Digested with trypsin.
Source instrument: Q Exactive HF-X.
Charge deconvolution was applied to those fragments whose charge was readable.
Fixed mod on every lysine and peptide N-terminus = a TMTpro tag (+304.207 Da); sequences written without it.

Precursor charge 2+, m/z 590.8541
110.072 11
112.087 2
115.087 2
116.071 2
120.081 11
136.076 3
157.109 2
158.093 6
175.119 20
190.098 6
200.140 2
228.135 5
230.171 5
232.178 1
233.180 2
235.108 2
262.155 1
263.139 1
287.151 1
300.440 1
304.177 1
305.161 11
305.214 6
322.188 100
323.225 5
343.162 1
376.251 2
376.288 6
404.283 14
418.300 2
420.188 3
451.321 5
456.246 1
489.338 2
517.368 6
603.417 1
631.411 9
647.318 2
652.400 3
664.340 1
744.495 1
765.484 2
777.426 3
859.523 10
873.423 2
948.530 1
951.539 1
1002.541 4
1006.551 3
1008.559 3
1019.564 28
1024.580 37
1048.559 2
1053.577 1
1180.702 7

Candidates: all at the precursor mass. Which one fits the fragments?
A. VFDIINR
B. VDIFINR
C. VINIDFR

Choose C, VINIDFR. Tally of matched b and y ions: 3 for A, 3 for B and 9 for C.

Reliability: near certain, 99%
Fragment matches: 322.188 is y2 | 175.119 is y1 | 404.283 is b1 | 305.161 is y2-NH3 | 120.081 is immonium F | 859.523 is b5 | 631.411 is b3 | 1180.702 is prec | 158.093 is y1-NH3 | 376.288 is a1 | 305.214 is cleaved tag | 517.368 is b2 | 228.135 is int IN | 420.188 is y3-NH3 | 777.426 is y6 | 112.087 is immonium R-NH3 | 200.140 is int IN-CO | 157.109 is y1-H2O | 647.318 is y5-NH3 | 744.495 is b4 | 343.162 is int NID | 664.340 is y5 | 603.417 is a3 | 456.246 is int INID | 304.177 is y2-H2O